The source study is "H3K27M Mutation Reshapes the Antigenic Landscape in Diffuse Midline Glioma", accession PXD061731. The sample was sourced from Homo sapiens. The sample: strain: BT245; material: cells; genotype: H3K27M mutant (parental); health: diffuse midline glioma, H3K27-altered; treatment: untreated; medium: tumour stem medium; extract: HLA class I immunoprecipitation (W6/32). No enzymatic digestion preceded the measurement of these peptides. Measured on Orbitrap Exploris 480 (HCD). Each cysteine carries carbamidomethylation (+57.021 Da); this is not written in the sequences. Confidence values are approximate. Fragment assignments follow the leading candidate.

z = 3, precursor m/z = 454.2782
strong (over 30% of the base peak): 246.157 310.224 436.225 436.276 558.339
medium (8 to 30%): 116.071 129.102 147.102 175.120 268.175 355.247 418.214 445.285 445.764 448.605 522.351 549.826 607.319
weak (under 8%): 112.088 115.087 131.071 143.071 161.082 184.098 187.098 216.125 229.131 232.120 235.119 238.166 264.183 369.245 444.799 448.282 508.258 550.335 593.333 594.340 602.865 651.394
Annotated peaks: R-NH3 immonium (112.088), y1 (175.120), y2-NH3 (229.131), y2 (246.157), b6-NH3^2+ (369.245), precursor-H2O^3+ (448.282), precursor-NH3^3+ (448.605), y4 (508.258), b9-NH3^2+ (549.826), b9^2+ (558.339), y10^2+ (602.865), y5 (607.319)
Suggested sequence: RTKRLVVFDAR, probability 0.99
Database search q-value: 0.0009
Protein match: DNA-directed RNA polymerases I, II, and III subunit RPABC4 (POLR2K, P53803)
Position in protein: 48-58
Protein's organism: Homo sapiens